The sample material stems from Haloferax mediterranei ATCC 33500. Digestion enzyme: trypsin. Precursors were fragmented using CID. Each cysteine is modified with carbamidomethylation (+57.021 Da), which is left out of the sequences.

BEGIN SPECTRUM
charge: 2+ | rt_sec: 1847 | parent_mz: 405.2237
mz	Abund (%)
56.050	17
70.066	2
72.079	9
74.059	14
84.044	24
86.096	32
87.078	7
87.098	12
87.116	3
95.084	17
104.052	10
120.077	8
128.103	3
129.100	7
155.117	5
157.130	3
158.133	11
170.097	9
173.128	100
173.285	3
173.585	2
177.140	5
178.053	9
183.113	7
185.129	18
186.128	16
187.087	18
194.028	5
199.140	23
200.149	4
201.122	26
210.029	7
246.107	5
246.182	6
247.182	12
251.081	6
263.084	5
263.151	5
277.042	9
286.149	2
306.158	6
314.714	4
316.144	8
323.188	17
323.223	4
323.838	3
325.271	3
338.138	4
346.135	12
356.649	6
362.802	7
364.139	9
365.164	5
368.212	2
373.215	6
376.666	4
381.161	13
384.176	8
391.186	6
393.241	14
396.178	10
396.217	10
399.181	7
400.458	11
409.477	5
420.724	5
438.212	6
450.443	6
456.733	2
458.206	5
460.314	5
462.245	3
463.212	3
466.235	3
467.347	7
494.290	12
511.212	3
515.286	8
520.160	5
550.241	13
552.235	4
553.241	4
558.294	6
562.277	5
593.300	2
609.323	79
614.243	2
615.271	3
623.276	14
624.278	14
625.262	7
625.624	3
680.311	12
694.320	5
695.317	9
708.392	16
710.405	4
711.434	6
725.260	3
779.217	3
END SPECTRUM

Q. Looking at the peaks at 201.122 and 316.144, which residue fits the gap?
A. The observed gap, 115.022, agrees with the residue mass of aspartate (D), 115.027.

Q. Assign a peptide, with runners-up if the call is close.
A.
- TVDTFVK, 90%

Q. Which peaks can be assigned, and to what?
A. y(2) at 246.182, y(3) at 393.241, y(4) at 494.290, y(5) at 609.323, y(6) at 708.392, b(2) at 201.122, b(3) at 316.144, y(1)-H2O at 129.100, b(2)-H2O at 183.113, b(4)-H2O at 399.181, a(1) at 74.059, a(2) at 173.128, precursor-H2O++ at 396.217, immonium V at 72.079, immonium F at 120.077

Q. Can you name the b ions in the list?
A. b2 and b3.

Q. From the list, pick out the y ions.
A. y2, y3, y4, y5 and y6.